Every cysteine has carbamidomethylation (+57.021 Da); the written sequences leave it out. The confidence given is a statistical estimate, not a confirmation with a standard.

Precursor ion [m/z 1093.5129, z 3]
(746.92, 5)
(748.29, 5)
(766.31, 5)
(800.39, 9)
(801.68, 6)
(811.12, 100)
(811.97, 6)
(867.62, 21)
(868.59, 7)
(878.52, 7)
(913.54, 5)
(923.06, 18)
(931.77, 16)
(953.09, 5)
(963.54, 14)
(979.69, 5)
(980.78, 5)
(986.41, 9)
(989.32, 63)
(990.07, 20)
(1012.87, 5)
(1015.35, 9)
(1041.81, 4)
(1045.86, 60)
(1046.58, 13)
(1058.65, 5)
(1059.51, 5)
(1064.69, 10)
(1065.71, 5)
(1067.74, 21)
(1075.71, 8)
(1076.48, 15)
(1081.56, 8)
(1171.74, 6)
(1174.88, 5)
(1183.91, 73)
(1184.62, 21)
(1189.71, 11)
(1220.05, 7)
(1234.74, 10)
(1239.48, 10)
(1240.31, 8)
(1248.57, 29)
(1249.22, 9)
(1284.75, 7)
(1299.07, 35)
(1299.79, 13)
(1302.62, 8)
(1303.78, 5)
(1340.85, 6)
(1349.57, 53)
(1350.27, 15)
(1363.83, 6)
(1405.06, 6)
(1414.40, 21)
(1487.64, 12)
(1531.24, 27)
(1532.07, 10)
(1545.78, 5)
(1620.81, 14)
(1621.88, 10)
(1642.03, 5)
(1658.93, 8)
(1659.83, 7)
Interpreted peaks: {"y(7)": 800.39, "y(8)": 963.54, "y(9)": 1064.69, "y(11)": 1363.83, "y(13)": 1620.81, "y(13)^2+": 811.12, "y(14)^2+": 867.62, "y(15)^2+": 931.77, "y(16)^2+": 989.32, "y(17)^2+": 1045.86, "y(19)^2+": 1183.91, "y(20)^2+": 1248.57, "y(21)^2+": 1299.07, "y(22)^2+": 1349.57, "y(24)^2+": 1487.64, "b(8)": 913.54, "b(9)": 1076.48, "b(10)": 1189.71, "b(11)": 1302.62, "b(13)": 1545.78, "b(14)": 1658.93, "b(15)^2+": 878.52, "y(9)-H2O": 1046.58, "b(7)-H2O": 766.31, "b(9)-H2O": 1058.65, "b(10)-H2O": 1171.74, "b(11)-H2O": 1284.75, "y(9) 13C": 1065.71, "b(11) 13C": 1303.78, "y(13) 13C": 1621.88, "b(14) 13C": 1659.83}
ID: AFSFETTEYILDQLPCWLTYTNAETHK
Est. probability: 0.99
Alternative assignments: n/a
Elemental formula: C150H216N34O47S
Calculated mass: 3277.5278 Da
Explained intensity: 66%
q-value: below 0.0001
Protein match: tRNA uridine 5-carboxymethylaminomethyl modification enzyme MnmG (mnmG, A6QKK1)
Protein positions: 224-250
Measured neutral mass: 3277.517 Da
Stretches of unproven order: A1-S3, F4-E5, W17-L18, T21-K27

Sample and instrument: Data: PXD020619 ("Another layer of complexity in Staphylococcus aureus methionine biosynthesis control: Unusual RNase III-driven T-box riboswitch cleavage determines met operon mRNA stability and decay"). Organism of origin: Staphylococcus aureus subsp. aureus str. Newman. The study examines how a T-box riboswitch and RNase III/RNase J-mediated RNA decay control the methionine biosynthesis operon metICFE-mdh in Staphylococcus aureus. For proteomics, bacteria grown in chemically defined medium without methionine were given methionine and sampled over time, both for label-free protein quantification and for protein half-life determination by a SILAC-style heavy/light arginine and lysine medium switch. Proteolysis was carried out with trypsin. Method used for fragmentation: CID. Fragment masses are of low resolution, good to about 0.5 m/z.